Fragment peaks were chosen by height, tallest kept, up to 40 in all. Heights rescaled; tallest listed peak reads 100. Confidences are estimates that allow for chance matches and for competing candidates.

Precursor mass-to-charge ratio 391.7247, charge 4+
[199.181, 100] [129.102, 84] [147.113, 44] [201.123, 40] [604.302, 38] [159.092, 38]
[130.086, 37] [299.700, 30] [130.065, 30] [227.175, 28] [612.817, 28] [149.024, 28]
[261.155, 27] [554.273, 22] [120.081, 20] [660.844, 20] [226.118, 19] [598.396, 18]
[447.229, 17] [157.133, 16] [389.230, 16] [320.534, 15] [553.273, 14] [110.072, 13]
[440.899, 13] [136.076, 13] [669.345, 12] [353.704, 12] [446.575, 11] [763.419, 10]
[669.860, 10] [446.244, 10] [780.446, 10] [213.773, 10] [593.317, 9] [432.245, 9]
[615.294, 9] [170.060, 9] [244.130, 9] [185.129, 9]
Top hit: LIILRHGEGQWNK (high)
Modifications: none | Chemical formula: C71H114N22O18 | Calculated mass: 1562.8681 Da | Explained intensity: 57% | Bond coverage: 5 of 12 | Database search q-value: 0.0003 | Protein match: Bisphosphoglycerate mutase (Bpgm, P15327) | Species: Mus musculus | Precursor neutral mass: 1562.870 Da | Residues the ladder does not order: L4-Q10
Assignments:
imm H	110.072
y1-H2O	129.102
y1-NH3	130.086
y1	147.113
imm W	159.092
a2	199.181
b2	227.175
y2-NH3	244.130
y2	261.155
y11+++	446.575
y3	447.229
y10-NH3++	604.302
y10++	612.817
y5-NH3	615.294
y11-NH3++	660.844
y11++	669.345

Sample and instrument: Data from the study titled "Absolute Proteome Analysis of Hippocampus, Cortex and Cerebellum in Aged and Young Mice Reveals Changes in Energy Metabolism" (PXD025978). The specimen is from Mus musculus. The sample: strain: C57BL/10J; extract: SDS lysate, MED FASP LysC and trypsin digest. The digestion used trypsin. Spectra were recorded on Q Exactive HF using HCD fragmentation.